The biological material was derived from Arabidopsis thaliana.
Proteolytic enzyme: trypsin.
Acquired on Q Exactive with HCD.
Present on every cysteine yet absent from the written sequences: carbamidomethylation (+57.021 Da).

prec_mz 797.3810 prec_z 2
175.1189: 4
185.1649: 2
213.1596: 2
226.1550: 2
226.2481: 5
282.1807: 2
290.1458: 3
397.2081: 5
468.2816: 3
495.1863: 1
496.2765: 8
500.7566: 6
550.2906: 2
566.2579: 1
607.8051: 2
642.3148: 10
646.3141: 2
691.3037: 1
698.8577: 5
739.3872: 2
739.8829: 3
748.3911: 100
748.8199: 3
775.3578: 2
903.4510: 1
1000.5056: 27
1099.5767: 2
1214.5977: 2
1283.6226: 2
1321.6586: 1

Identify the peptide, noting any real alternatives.
VLS[Phospho]DVPKENIEDR, probability 0.99

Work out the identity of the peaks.
y1 at 175.1189 | y2 at 290.1458 | y5 at 646.3141 | y6 at 775.3578 | y7 at 903.4510 | y8 at 1000.5056 | y8++ at 500.7566 | y9 at 1099.5767 | y9++ at 550.2906 | y10 at 1214.5977 | y10++ at 607.8051 | b2 at 213.1596 | b4 at 495.1863 | b6 at 691.3037 | y11-H3PO4 at 1283.6226 | y11-H3PO4++ at 642.3148 | y12-H3PO4++ at 698.8577 | b3-H3PO4 at 282.1807 | b4-H3PO4 at 397.2081 | b5-H3PO4 at 496.2765 | b12-H3PO4 at 1321.6586 | a2 at 185.1649 | parent-H3PO4++ at 748.3911 | int. PK at 226.1550

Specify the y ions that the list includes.
y1, y2, y5, y6, y7, y8, y9 and y10.

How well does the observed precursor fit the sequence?
The theoretical m/z is 797.3796, which gives an error of +1.7 ppm.

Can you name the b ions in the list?
b2, b4 and b6.